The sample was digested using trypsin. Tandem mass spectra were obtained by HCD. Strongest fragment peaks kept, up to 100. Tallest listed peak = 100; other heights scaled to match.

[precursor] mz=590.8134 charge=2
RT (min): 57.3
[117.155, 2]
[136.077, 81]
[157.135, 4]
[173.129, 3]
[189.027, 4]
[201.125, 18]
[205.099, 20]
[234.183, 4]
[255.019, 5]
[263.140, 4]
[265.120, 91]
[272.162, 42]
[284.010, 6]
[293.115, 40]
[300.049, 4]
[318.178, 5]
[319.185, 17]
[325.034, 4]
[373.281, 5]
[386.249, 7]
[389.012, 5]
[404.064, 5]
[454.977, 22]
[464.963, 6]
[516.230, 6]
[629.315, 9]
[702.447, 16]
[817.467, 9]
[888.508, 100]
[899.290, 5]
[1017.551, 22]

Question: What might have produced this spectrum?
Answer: YQ[Deamidated]ADITDLLK
Certainty: 99%

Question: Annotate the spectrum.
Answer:
| m/z | ion |
|---|---|
| 373.281 | y3 +LLK |
| 702.447 | y6 +ITD |
| 817.467 | y7 +D |
| 888.508 | y8 +A |
| 1017.551 | y9 +Q[Deamidated] |
| 293.115 | b2 +YQ[Deamidated] |
| 265.120 | a2 |
| 136.077 | imm Y |